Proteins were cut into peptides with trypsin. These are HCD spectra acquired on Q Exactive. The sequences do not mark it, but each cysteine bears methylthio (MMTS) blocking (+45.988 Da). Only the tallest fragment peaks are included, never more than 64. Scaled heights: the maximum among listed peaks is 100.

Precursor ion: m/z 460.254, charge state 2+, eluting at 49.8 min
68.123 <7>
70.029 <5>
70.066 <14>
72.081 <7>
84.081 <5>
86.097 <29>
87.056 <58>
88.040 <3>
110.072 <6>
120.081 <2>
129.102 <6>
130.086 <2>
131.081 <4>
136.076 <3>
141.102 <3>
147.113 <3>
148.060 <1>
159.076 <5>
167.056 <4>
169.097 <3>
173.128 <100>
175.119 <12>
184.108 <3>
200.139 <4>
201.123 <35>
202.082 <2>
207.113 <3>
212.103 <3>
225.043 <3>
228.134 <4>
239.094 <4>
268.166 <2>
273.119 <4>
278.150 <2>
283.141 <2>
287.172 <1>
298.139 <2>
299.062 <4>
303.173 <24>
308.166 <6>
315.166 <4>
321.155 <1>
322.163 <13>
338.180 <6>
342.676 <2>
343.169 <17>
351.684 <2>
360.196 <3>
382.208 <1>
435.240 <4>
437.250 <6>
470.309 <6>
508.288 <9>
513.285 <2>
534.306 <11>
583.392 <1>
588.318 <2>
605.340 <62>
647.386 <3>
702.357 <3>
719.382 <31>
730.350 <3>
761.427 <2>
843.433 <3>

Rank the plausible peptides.
SLNPAVYR
Certainty: 0.99

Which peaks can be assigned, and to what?
70.066  Imm-P
72.081  Imm-V
86.097  Imm-L/I
87.056  Imm-N
136.076  Imm-Y
141.102  internal-PA-CO
169.097  internal-PA
173.128  a2
175.119  y1
184.108  internal-NP-CO
200.139  internal-LN-CO
201.123  b2
212.103  internal-NP
228.134  internal-LN
268.166  internal-PAV
283.141  internal-NPA
287.172  a3
298.139  b3-NH3
303.173  y5²⁺
315.166  b3
321.155  y2-NH3
338.180  y2
351.684  y6-NH3²⁺
360.196  y6²⁺
382.208  internal-NPAV
437.250  y3
508.288  y4
588.318  y5-NH3
605.340  y5
702.357  y6-NH3
719.382  y6
Probably mixed in: ASNIVM[+15.9949]LR (2+), giving b2 159.076, b3 273.119, y3 435.240, y4 534.306, y5 647.386